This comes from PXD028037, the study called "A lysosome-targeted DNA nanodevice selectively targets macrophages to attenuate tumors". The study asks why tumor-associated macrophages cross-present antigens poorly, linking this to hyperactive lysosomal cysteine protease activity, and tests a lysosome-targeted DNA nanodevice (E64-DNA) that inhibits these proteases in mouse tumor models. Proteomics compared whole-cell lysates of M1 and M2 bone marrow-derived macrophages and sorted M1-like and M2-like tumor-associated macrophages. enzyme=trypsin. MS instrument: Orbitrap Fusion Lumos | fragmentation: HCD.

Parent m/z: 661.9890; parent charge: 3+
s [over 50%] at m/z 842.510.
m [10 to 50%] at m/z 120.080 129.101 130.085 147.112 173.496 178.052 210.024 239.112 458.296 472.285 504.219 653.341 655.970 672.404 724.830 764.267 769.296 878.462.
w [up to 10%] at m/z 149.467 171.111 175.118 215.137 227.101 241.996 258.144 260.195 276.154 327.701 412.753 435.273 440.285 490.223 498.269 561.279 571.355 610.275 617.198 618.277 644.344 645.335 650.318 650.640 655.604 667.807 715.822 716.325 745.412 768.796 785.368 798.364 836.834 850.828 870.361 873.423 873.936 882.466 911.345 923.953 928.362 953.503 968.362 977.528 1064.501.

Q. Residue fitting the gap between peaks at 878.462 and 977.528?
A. The gap is 99.066, which matches valine (V), residue mass 99.068.

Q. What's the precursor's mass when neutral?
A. 1982.945 Da, obtained as 3 × (m/z − 1.00728).

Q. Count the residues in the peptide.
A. Length: 17 residues.

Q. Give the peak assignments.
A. 147.112 = y1 | 276.154 = y2 | 878.462 = y7 | 977.528 = y8 | 873.423 = y15 2+ | 923.953 = y16 2+ | 239.112 = b2 | 870.361 = b8 | 504.219 = b9 2+ | 618.277 = b11 2+ | 667.807 = b12 2+ | 724.830 = b13 2+ | 798.364 = b14 2+ | 129.101 = y1-H2O | 130.085 = y1-NH3 | 258.144 = y2-H2O | 715.822 = b13-H2O 2+ | 716.325 = b13-NH3 2+ | 120.080 = imm(F)

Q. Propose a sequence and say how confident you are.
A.
1. HTSQNTSNHVEVNFLEK: 0.99
Apparently also in the isolation window: ELQAHGADELLK, charge 2, m/z 662.35; its peaks: 260.195 = y2 | 745.412 = y7 | 882.466 = y8 | 953.503 = y9 | 1064.501 = b10